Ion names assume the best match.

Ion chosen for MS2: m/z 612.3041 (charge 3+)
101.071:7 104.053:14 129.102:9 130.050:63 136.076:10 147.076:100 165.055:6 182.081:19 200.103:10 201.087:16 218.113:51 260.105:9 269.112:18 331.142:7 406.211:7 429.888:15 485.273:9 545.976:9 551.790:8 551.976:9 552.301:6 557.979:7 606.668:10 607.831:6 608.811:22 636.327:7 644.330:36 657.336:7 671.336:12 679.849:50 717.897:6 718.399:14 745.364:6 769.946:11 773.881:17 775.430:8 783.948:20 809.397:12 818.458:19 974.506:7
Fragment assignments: 147.076: y1, 218.113: y2, 974.506: b9, 551.790: b10 2+, 608.811: b11 2+, 644.330: b12 2+, 679.849: b13 2+, 745.364: b14 2+, 773.881: b15 2+, 809.397: b16 2+, 130.050: y1-NH3, 200.103: y2-H2O, 201.087: y2-NH3, 671.336: b13-NH3 2+, 260.105: int(AMG), 331.142: int(AAMG), 101.071: imm(Q), 104.053: imm(M)
Peptide candidates: {"KNPHVQQAAQNAAMGAAQ": "99%"}
Calculated mass: 1833.8904 Da
Mass error: +0.0 ppm
Explained intensity: 66%
Backbone bonds with an ion: 9 of 17
Protein match: Secretory carrier-associated membrane protein 5 (SCAMP5, Q8TAC9)
Residues whose order the peaks leave open: K1-A9

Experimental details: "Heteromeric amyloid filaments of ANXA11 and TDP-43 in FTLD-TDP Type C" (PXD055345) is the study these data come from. Sampled organism(s): Homo sapiens. Experimental condition: material: prefrontal cortex, sarkosyl-insoluble filament extract; clinical group: FTLD-TDP type C; extract: sarkosyl-insoluble, chymotrypsin digest; fraction: 3. The proteins were cleaved with chymotrypsin. Instrument = Q Exactive Plus; fragmentation = HCD.